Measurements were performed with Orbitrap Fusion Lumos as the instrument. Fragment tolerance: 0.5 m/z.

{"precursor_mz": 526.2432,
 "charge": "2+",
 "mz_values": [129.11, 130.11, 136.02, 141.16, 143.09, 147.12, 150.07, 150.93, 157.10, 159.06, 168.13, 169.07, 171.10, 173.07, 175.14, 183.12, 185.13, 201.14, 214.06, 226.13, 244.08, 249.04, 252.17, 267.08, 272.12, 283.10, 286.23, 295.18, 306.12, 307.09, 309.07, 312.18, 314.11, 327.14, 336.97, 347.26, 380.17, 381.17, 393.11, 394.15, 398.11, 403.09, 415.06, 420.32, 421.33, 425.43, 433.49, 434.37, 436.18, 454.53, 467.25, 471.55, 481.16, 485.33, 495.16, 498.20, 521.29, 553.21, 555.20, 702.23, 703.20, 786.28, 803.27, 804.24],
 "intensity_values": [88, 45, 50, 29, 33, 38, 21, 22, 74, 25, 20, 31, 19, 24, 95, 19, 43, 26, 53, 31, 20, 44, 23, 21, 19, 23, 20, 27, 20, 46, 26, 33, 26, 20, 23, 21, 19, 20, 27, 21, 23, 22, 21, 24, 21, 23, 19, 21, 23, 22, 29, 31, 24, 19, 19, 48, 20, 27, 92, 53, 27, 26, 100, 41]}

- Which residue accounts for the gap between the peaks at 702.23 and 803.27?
  Gap of 101.04 observed, consistent with residue mass 101.05 for threonine (T).

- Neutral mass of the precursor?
  1050.472 Da, from (m/z − 1.00728) × 2.

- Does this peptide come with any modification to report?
  Yes. To report: oxidation on M2.

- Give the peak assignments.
  175.14 y1 +R; 312.18 y2 +H; 498.20 y3 +W; 555.20 y4 +G; 702.23 y5 +F; 803.27 y6 +T; 249.04 b2 +TM(+15.99); 157.10 y1-18; 481.16 y3-17; 786.28 y6-17; 159.06 imm. W; 703.20 y5 13C; 804.24 y6 13C

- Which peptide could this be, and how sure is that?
  1. TM(+15.99)TFGWHR	confident

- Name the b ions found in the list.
  b2.

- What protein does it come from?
  Probable proton-coupled zinc antiporter SLC30A3 (Slc30a3, P97441), residues 133 to 140.